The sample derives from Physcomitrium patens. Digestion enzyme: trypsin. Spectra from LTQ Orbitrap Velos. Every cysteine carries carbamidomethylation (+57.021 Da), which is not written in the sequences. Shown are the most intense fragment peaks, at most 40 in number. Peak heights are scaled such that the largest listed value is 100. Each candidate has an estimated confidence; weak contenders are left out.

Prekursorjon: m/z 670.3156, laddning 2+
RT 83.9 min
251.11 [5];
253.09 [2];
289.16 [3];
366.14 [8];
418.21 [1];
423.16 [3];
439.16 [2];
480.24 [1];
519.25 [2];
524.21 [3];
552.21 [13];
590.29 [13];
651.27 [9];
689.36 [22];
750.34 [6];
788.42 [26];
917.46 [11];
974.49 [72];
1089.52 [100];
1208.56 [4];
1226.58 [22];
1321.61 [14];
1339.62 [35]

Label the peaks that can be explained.
289.16,y2
418.21,y3
519.25,y4
590.29,y5
689.36,y6
788.42,y7
917.46,y8
974.49,y9
1089.52,y10
1226.58,y11
251.11,b2
366.14,b3
423.16,b4
552.21,b5
651.27,b6
750.34,b7
1208.56,y11-H2O
524.21,a5
1339.62,precursor
253.09,int. HD
439.16,int. HDGE

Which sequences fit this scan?
(ac)-AHDGEVVATENR (confidence 99%)

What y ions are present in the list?
y2, y3, y4, y5, y6, y7, y8, y9, y10 and y11.

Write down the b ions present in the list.
b2, b3, b4, b5, b6 and b7.

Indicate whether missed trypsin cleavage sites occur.
It has none.